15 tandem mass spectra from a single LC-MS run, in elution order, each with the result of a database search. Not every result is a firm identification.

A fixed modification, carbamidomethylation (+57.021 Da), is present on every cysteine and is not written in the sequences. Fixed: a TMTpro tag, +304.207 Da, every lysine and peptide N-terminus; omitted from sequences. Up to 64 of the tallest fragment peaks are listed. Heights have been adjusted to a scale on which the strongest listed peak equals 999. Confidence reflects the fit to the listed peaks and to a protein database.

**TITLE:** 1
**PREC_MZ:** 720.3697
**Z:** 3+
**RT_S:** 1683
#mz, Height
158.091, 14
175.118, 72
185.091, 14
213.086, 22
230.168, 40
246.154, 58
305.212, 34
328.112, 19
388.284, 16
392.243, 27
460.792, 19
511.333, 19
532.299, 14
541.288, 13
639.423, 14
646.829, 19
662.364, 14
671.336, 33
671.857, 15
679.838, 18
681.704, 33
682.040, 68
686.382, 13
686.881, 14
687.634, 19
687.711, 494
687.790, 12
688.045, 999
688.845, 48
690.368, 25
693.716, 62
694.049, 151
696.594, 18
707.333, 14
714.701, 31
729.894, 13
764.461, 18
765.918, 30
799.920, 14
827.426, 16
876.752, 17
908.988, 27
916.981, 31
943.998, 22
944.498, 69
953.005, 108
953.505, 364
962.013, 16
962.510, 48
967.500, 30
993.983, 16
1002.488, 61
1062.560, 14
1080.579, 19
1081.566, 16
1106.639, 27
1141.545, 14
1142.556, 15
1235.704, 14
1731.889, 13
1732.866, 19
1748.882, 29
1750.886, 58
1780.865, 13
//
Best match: SAS[Phospho]ASHQADIKEAR (prob. 85%); or SASAS[Phospho]HQADIKEAR (prob. 15%)
Calculated monoisotopic mass: 2158.1029 Da
Mass error: -7.2 ppm
Source protein: Delta(14)-sterol reductase LBR (LBR, Q14739)
Location: 97-110
Precursor neutral mass: 2158.087 Da
Annotated peaks (best match):
175.118  y1
246.154  y2
460.792  y5^2
1106.639  y7
686.382  y9^2
729.894  y10^2
392.243  b1
158.091  y1-NH3
799.920  y12-H3PO4^2
532.299  b3-H3PO4
690.368  b5-H3PO4
827.426  b6-H3PO4
1141.545  b9-H3PO4
943.998  b13-H3PO4^2
687.711  parent-H3PO4^3
714.701  parent-NH3^3
305.212  cleaved tag
686.881  y9^2 13C
688.045  parent-H3PO4^3 13C
1142.556  b9-H3PO4 13C

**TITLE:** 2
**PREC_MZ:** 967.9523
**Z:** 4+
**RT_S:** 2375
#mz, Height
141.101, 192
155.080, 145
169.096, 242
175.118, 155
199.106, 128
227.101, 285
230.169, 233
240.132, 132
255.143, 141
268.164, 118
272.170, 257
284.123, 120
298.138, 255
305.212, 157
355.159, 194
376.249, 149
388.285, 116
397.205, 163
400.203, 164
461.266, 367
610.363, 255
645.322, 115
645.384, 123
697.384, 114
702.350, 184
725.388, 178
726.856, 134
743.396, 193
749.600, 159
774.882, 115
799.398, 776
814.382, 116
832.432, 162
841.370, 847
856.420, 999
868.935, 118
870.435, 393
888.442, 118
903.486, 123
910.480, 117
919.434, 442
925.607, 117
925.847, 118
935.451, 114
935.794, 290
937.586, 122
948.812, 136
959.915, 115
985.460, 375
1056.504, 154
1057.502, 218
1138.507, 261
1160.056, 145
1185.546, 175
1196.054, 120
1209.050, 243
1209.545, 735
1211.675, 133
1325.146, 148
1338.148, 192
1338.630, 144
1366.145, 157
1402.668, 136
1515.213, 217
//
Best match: SS[Phospho]PGQPEAGPEGAQERPSQAAPAVEAEGPGSSQAPR (prob. 75%); or S[Phospho]SPGQPEAGPEGAQERPSQAAPAVEAEGPGSSQAPR (prob. 15%)
Source protein: Alpha-taxilin (TXLNA, P40222)
Location: 18-53
Precursor neutral mass: 3867.780 Da
Annotated peaks (best match):
175.118  y1
272.170  y2
645.322  y6
702.350  y7
799.398  y8
400.203  y8^2
856.420  y9
985.460  y10
1056.504  y11
1185.546  y12
726.856  y15^2
1366.145  y28^2
841.370  b5
1138.507  b8
1209.050  b21^2
255.143  y2-NH3
1338.630  y14-NH3
461.266  b2-H3PO4
743.396  b5-H3PO4
1160.056  b21-H3PO4^2
141.101  internal AP-CO
155.080  internal PG
169.096  internal AP
199.106  internal PE-CO
227.101  internal PE
240.132  internal AAP
268.164  internal PAV
284.123  internal GPE
298.138  internal PEA
355.159  internal QPE
397.205  internal PAVE
305.212  cleaved tag

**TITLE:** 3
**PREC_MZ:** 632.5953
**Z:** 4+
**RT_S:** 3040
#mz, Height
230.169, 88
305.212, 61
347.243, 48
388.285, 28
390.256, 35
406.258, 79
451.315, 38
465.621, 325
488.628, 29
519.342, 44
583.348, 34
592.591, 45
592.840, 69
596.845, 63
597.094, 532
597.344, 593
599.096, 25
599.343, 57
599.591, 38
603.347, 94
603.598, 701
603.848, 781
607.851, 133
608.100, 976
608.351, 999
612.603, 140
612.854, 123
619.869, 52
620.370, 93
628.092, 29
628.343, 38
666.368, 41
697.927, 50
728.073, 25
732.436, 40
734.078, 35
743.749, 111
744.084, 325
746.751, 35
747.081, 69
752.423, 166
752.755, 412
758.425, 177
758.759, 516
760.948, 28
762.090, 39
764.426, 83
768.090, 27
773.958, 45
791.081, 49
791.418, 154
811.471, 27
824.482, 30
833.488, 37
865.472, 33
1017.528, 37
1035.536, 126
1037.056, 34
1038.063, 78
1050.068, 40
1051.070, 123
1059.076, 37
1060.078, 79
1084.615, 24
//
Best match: TLNMTTS[Phospho]PEEKRK (prob. 95%)
Calculated monoisotopic mass: 2526.3699 Da
Mass error: -7.0 ppm
Precursor neutral mass: 2526.352 Da
Annotated peaks:
451.315  y1
347.243  y3^3
390.256  y4^3
697.927  y6^2
465.621  y6^3
406.258  b1
519.342  b2
764.426  b4
865.472  b5
732.436  y7-H3PO4^2
833.488  y9-H3PO4^2
1035.536  b7-H3PO4
608.100  parent-H3PO4^4
628.092  parent-H2O^4
628.343  parent-NH3^4
305.212  cleaved tag
608.351  parent-H3PO4^4 13C

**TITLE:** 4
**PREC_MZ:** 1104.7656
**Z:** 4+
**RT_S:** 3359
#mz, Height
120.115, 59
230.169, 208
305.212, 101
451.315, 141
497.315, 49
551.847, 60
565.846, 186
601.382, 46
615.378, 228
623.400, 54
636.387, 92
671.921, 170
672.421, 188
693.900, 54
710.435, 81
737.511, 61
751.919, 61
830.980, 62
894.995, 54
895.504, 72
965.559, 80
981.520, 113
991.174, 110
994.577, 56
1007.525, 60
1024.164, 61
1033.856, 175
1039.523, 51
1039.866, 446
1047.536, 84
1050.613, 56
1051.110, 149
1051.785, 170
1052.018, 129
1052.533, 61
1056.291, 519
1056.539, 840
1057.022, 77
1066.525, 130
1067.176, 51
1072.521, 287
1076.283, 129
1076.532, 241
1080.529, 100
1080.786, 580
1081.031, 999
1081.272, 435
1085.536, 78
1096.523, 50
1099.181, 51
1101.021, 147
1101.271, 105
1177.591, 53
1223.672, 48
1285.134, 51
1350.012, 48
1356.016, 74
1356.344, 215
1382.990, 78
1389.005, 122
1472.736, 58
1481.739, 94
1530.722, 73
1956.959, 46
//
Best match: KQQHVISTEEGDMMETNS[Phospho]T[Phospho]DDEKSTAK (prob. 25%); or KQQHVISTEEGDMMET[Phospho]NS[Phospho]TDDEKSTAK (prob. 25%); or KQQHVISTEEGDMMET[Phospho]NST[Phospho]DDEKSTAK (prob. 10%); or KQQHVIS[Phospho]T[Phospho]EEGDMMETNSTDDEKSTAK (prob. 10%); or other (prob. 30%)
Precursor neutral mass: 4415.033 Da
Annotated peaks (best match):
451.315  y1
623.400  y3
710.435  y4
636.387  y6^2
693.900  y7^2
737.511  b1
497.315  b3^2
565.846  b4^2
615.378  b5^2
671.921  b6^2
894.995  b10^2
305.212  cleaved tag
672.421  b6^2 13C
895.504  b10^2 13C

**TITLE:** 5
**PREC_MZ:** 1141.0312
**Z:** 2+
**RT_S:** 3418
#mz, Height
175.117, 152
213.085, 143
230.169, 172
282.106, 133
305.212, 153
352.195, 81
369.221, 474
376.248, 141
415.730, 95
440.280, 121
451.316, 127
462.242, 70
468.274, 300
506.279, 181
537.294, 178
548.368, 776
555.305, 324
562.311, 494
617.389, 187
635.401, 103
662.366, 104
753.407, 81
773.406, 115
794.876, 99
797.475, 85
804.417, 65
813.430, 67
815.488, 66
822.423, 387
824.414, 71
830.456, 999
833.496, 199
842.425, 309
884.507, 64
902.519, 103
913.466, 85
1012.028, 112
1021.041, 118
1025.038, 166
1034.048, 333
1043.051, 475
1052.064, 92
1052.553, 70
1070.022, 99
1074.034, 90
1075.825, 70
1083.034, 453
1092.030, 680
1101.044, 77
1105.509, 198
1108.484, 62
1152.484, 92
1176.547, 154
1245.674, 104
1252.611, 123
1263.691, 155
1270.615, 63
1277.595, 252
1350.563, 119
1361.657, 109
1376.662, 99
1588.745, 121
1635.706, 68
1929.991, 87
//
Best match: YSPTS[Phospho]PTYSPTS[Phospho]PK (prob. 45%); or YSPTS[Phospho]PTYS[Phospho]PTSPK (prob. 35%); or YSPTS[Phospho]PTYSPT[Phospho]SPK (prob. 15%)
Precursor neutral mass: 2280.048 Da
Annotated peaks (best match):
451.316  y1
548.368  y2
913.466  y5
1361.657  y9
468.274  b1
555.305  b2
753.407  b4
617.389  y3-H3PO4
815.488  y5-H3PO4
902.519  y6-H3PO4
1263.691  y9-H3PO4
537.294  b2-H2O
822.423  b5-H3PO4
1270.615  b9-H3PO4
1635.706  b12-H3PO4
440.280  a1
305.212  cleaved tag

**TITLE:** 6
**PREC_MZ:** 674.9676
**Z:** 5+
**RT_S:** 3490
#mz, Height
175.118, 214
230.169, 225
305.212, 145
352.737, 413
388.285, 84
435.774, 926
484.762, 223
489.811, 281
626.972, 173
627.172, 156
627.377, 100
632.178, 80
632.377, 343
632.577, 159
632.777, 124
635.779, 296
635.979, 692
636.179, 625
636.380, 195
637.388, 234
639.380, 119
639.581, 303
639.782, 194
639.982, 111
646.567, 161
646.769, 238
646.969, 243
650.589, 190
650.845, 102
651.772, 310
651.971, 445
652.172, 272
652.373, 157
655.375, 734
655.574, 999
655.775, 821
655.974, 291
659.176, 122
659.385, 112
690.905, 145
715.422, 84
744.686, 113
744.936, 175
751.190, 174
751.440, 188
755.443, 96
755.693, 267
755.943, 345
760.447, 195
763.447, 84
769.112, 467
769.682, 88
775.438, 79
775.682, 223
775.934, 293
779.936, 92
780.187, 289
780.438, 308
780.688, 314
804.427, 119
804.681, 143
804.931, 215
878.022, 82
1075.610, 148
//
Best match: SGPKPFSAPKPQTS[Phospho]PS[Phospho]PKR (prob. 85%); or other (prob. 15%)
Calculated monoisotopic mass: 3369.8358 Da
Mass error: -10.1 ppm
Source protein: Adenylyl cyclase-associated protein 1 (CAP1, Q01518)
Location: 295-313
Precursor neutral mass: 3369.802 Da
Annotated peaks:
175.118  y1
352.737  y3^2
484.762  y5^2
489.811  b4^2
690.905  b8^2
637.388  b10^3
435.774  y5-H3PO4^2
655.375  parent-H3PO4^5
305.212  cleaved tag
655.574  parent-H3PO4^5 13C
655.775  parent-H3PO4^5 13C2
655.974  parent-H3PO4^5 13C3

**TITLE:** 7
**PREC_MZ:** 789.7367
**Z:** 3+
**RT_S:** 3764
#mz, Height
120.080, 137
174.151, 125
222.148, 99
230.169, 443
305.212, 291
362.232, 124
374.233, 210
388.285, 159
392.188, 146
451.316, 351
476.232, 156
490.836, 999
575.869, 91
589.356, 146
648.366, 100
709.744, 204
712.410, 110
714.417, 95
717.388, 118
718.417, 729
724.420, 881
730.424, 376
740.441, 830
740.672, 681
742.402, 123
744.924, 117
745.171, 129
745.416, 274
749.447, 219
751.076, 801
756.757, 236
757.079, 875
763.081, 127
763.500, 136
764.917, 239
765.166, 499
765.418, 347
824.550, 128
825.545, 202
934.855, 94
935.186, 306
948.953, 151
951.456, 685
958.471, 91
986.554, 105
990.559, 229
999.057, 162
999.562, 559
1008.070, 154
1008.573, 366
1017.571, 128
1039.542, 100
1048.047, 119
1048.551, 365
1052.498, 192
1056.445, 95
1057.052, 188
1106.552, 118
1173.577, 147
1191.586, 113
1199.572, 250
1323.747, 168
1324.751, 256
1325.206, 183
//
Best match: GLNS[Phospho]SFETS[Phospho]PKK (prob. 55%); or GLNSS[Phospho]FETS[Phospho]PKK (prob. 25%); or GLNS[Phospho]SFET[Phospho]SPKK (prob. 10%); or GLNSS[Phospho]FET[Phospho]SPKK (prob. 5%)
Source protein: Serine/threonine-protein kinase VRK3 (VRK3, Q8IV63)
Location: 51-62
Precursor neutral mass: 2366.188 Da
Annotated peaks (best match):
451.316  y1
490.836  y3^2
362.232  b1
589.356  b3
575.869  y5-H3PO4^2
745.416  b5-H3PO4
757.079  parent-H3PO4^3
120.080  imm. F
305.212  cleaved tag

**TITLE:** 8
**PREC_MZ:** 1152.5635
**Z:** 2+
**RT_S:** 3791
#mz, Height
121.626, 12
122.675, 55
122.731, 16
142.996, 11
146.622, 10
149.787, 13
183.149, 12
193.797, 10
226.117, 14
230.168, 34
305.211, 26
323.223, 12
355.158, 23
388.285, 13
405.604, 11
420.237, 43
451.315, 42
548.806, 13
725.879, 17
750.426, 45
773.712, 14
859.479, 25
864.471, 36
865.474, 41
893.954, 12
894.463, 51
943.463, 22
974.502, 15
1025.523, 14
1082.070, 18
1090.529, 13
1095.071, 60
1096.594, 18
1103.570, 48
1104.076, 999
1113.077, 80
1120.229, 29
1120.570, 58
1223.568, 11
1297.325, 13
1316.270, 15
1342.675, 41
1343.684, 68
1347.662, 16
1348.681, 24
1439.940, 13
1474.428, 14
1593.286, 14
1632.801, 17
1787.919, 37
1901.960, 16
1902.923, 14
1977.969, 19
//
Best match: DVYLS[Phospho]PRDDGYSTK (prob. 90%)
Calculated monoisotopic mass: 2303.1332 Da
Mass error: -9.0 ppm
Precursor neutral mass: 2303.112 Da
Annotated peaks:
451.315  y1
859.479  y5
974.502  y6
1342.675  y9
420.237  b1
893.954  y13-H3PO4^2
864.471  b5-H3PO4
1347.662  b9-H3PO4
1103.570  parent-H3PO4^2
305.211  cleaved tag

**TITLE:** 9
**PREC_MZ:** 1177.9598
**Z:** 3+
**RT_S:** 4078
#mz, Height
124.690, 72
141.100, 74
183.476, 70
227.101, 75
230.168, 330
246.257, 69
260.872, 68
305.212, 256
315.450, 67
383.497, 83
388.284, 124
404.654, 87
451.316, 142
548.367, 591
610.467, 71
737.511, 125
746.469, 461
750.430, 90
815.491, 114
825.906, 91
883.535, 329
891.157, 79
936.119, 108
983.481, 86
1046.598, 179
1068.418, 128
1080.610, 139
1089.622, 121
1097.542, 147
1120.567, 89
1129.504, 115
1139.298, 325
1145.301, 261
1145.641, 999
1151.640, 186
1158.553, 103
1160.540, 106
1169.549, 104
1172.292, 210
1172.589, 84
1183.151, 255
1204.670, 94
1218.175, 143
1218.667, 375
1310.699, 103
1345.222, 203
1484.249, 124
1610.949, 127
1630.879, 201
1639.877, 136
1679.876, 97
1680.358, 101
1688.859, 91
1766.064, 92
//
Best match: KFSGFSAKPNNSGEAPSS[Phospho]PTPK (prob. 85%); or other (prob. 15%)
Calculated monoisotopic mass: 3530.8917 Da
Mass error: -9.7 ppm
Source protein: DNA ligase 3 (LIG3, P49916)
Location: 225-246
Precursor neutral mass: 3530.858 Da
Annotated peaks:
451.316  y1
548.367  y2
746.469  y4
1097.542  y7
737.511  b1
1766.064  b8
883.535  b8^2
1089.622  b12^2
1218.175  b15^2
815.491  y5-H3PO4
983.481  y6-NH3
1080.610  b12-H2O^2
1484.249  b20-NH3^2
1145.301  parent-H3PO4^3
1172.292  parent-NH3^3
305.212  cleaved tag
1145.641  parent-H3PO4^3 13C
1218.667  b15^2 13C

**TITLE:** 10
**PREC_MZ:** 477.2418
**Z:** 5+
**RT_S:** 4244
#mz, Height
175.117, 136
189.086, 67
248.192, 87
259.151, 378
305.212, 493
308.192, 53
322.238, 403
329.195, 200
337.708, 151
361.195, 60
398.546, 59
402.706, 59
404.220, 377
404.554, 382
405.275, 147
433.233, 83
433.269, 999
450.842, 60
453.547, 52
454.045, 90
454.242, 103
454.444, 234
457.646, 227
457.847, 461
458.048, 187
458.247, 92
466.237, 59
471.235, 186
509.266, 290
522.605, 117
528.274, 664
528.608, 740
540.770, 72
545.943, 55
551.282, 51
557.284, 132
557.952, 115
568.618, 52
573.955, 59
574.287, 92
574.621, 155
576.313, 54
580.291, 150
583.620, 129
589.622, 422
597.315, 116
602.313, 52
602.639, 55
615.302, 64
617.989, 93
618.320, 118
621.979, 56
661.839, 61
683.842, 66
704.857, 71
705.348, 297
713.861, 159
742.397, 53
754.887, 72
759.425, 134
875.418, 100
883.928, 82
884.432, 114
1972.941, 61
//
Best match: QLS[Phospho]SGVSEIRHTADRWR (prob. 80%); or QLSS[Phospho]GVSEIRHTADRWR (prob. 15%)
Source protein: Heat shock protein beta-1 (HSPB1, P04792)
Location: 80-96
Precursor neutral mass: 2381.173 Da
Annotated peaks (best match):
175.117  y1
361.195  y2
259.151  y3^2
402.706  y6^2
471.235  y7^2
404.220  y9^3
713.861  y11^2
509.266  y12^3
528.274  y13^3
557.284  y14^3
433.269  b1
540.770  y8-NH3^2
597.315  y9-NH3^2
661.839  y10-NH3^2
704.857  y11-H2O^2
705.348  y11-NH3^2
754.887  y12-NH3^2
759.425  b5-H3PO4
405.275  a1
457.646  parent-H3PO4^5
305.212  cleaved tag
404.554  y9^3 13C
457.847  parent-H3PO4^5 13C
458.048  parent-H3PO4^5 13C2
458.247  parent-H3PO4^5 13C3
528.608  y13^3 13C

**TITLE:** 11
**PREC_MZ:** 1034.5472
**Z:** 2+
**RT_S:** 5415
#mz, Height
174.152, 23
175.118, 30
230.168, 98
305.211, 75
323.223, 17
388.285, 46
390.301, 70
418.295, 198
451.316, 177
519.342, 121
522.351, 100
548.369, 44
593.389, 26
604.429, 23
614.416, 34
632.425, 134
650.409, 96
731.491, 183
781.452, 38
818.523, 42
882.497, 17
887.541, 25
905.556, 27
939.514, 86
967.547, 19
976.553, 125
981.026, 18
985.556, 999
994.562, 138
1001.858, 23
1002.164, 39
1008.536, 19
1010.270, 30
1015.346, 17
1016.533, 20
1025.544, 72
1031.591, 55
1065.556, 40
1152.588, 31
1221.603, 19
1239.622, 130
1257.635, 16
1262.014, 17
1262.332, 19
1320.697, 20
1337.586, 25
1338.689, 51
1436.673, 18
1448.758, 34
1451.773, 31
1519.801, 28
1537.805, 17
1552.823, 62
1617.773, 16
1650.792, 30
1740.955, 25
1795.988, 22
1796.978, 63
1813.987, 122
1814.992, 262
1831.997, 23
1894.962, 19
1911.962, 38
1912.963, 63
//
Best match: ITLVSSGS[Phospho]GTMGAAK (prob. 99%)
Calculated monoisotopic mass: 2067.0932 Da
Mass error: -6.5 ppm
Source protein: Flotillin-1 (FLOT1, O75955)
Location: 378-392
Precursor neutral mass: 2067.080 Da
Annotated peaks:
451.316  y1
522.351  y2
593.389  y3
650.409  y4
781.452  y5
882.497  y6
939.514  y7
1337.586  y11
1436.673  y12
1650.792  y14
418.295  b1
519.342  b2
632.425  b3
731.491  b4
818.523  b5
905.556  b6
1617.773  b14
1008.536  y8-H3PO4
1065.556  y9-H3PO4
1152.588  y10-H3PO4
1239.622  y11-H3PO4
1338.689  y12-H3PO4
1451.773  y13-H3PO4
1552.823  y14-H3PO4
614.416  b3-H2O
887.541  b6-H2O
1031.591  b8-H3PO4
1320.697  b11-H3PO4
1448.758  b13-H3PO4
1519.801  b14-H3PO4
390.301  a1
604.429  a3
985.556  parent-H3PO4^2
1025.544  parent-H2O^2
305.211  cleaved tag

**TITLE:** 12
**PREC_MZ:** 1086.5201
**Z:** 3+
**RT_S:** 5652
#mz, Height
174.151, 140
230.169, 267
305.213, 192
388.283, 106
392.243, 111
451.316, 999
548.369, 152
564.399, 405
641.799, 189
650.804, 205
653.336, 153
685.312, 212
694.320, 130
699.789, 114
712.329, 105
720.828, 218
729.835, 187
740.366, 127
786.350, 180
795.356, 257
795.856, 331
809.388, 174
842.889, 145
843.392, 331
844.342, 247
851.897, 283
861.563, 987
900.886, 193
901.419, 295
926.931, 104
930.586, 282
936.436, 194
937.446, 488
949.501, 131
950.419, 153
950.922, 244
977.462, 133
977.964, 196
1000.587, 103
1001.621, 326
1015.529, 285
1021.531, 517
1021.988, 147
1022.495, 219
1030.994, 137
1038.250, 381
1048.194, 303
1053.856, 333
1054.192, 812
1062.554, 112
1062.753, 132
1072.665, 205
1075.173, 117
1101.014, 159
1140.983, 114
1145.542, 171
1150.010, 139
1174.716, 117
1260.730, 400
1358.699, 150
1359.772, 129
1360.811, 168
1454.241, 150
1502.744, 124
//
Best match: SSSSSS[Phospho]QPEHSAMLVSTAAS[Phospho]PSLIK (prob. 95%)
Calculated monoisotopic mass: 3256.5585 Da
Mass error: -6.1 ppm
Source protein: Lamina-associated polypeptide 2, isoform alpha (TMPO, P42166)
Location: 291-315
Precursor neutral mass: 3256.538 Da
Annotated peaks:
451.316  y1
564.399  y2
861.563  y5
1358.699  y10
392.243  b1
653.336  b4
740.366  b5
699.789  b10^2
844.342  b13^2
900.886  b14^2
950.419  b15^2
930.586  y6-H3PO4
1001.621  y7-H3PO4
1072.665  y8-H3PO4
1260.730  y10-H3PO4
809.388  b6-H3PO4
937.446  b7-H3PO4
650.804  b10-H3PO4^2
694.320  b11-H3PO4^2
729.835  b12-H3PO4^2
795.356  b13-H3PO4^2
851.897  b14-H3PO4^2
1030.994  b18-H3PO4^2
1150.010  b20-H3PO4^2
1053.856  parent-H3PO4^3
305.213  cleaved tag
795.856  b13-H3PO4^2 13C
950.922  b15^2 13C
1054.192  parent-H3PO4^3 13C

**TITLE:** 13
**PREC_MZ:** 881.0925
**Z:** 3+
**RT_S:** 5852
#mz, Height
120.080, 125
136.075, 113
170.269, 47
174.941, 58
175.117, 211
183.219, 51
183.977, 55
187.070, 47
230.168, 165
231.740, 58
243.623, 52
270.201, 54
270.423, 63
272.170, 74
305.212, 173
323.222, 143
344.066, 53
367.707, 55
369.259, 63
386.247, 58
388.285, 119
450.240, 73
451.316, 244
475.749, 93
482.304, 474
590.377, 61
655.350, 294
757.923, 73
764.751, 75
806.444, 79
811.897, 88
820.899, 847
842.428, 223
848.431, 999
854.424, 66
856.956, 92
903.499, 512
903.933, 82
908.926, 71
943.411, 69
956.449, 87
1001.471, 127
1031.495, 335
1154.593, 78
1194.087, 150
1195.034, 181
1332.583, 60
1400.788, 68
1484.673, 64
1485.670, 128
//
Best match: TGRDLFSLDSEDPSPAS[Phospho]PPLR (prob. 70%); or TGRDLFSLDSEDPS[Phospho]PASPPLR (prob. 20%)
Source protein: PAXIP1-associated glutamate-rich protein 1 (PAGR1, Q9BTK6)
Location: 221-241
Precursor neutral mass: 2640.256 Da
Annotated peaks (best match):
175.117  y1
482.304  y4
1001.471  y9
1332.583  y12
367.707  b4^2
655.350  b9^2
820.899  b12^2
806.444  y8-H3PO4
903.499  y9-H3PO4
811.897  b12-H2O^2
903.933  b14-H2O^2
1031.495  b17-H3PO4^2
848.431  parent-H3PO4^3
120.080  imm. F
305.212  cleaved tag

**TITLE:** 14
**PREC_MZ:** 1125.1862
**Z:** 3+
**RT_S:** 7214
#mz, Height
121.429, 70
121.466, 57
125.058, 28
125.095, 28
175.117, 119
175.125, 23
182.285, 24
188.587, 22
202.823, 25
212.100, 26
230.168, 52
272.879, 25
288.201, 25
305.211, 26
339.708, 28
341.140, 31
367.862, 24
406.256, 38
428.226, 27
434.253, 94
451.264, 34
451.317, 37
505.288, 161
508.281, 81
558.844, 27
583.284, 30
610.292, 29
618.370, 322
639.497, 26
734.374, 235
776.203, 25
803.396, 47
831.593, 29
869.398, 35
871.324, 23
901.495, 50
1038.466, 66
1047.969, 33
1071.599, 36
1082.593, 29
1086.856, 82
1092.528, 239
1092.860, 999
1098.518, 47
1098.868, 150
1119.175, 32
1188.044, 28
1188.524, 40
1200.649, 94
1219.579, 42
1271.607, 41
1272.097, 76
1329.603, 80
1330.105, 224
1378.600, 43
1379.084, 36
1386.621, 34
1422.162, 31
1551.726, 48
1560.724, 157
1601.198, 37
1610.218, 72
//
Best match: EALPWGLEPQDVQSSDEMRS[Phospho]PEGYLR (prob. 99%)
Calculated monoisotopic mass: 3372.5658 Da
Mass error: -8.6 ppm
Source protein: Zinc finger protein 768 (ZNF768, Q9H5H4)
Location: 4-29
Precursor neutral mass: 3372.537 Da
Annotated peaks:
175.117  y1
288.201  y2
451.264  y3
508.281  y4
734.374  y6
1188.524  y9
1378.600  y23^2
434.253  b1
505.288  b2
618.370  b3
901.495  b5
1071.599  b7
1200.649  b8
803.396  y7-H3PO4
1219.579  y10-H3PO4
610.292  y10-H3PO4^2
1038.466  y18-H3PO4^2
1188.044  y21-H3PO4^2
1329.603  y23-H3PO4^2
1271.607  b20-H3PO4^2
406.256  a1
1092.528  parent-H3PO4^3
1119.175  parent-H2O^3
341.140  internal PQD
583.284  internal PWGLE
305.211  cleaved tag
1330.105  y23-H3PO4^2 13C

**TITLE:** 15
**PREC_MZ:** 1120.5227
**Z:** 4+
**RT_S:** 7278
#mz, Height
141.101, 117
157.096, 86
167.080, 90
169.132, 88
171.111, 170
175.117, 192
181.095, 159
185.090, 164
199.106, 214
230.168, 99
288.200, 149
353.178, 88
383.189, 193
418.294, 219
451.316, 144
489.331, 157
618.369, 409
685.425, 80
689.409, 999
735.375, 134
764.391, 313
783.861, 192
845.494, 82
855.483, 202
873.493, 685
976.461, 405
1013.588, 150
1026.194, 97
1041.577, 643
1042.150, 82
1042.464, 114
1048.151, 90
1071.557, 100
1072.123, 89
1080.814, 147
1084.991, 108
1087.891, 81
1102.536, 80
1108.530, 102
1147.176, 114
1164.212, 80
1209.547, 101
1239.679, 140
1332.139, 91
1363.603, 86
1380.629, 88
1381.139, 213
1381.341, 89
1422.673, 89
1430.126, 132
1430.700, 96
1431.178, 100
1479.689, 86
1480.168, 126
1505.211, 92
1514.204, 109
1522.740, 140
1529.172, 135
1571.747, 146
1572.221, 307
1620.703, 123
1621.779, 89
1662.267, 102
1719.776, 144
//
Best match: LAEAPSPAPTPSPTPVEDLGPQTSTS[Phospho]PGRLS[Phospho]PDFAEELR (prob. 60%); or LAEAPSPAPTPSPTPVEDLGPQTS[Phospho]TSPGRLS[Phospho]PDFAEELR (prob. 10%); or LAEAPSPAPTPSPTPVEDLGPQT[Phospho]STSPGRLS[Phospho]PDFAEELR (prob. 5%); or LAEAPSPAPTPSPT[Phospho]PVEDLGPQTSTSPGRLS[Phospho]PDFAEELR (prob. 5%); or other (prob. 20%)
Precursor neutral mass: 4478.062 Da
Annotated peaks (best match):
175.117  y1
288.200  y2
764.391  y6
976.461  y8
783.861  y13^2
1209.547  y21^2
1480.168  y26^2
1620.703  y29^2
1080.814  y29^3
1719.776  y31^2
418.294  b1
489.331  b2
618.369  b3
689.409  b4
873.493  b6
1041.577  b8
1239.679  b10
1380.629  y25-H3PO4^2
1431.178  y26-H3PO4^2
1479.689  y27-H3PO4^2
1571.747  y29-H3PO4^2
855.483  b6-H2O
845.494  a6
1013.588  a8
157.096  internal PS-CO
167.080  internal PS-H2O
171.111  internal LG
181.095  internal PT-H2O
185.090  internal PS
199.106  internal PT
353.178  internal APSP
383.189  internal PTPS
1381.139  y25-H3PO4^2 13C

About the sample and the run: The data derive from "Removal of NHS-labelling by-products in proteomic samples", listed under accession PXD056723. Species in the dataset: Homo sapiens and Bos taurus. Sample conditions: strain: Expi293; material: cell line tryptic peptides; treatment: pooled quench conditions; extract: phosphopeptide enriched (Zr IMAC); pooled channels: Tris, hydroxylamine, methylamine quench. Proteolysis was carried out with trypsin. Setup: Orbitrap Ascend, HCD.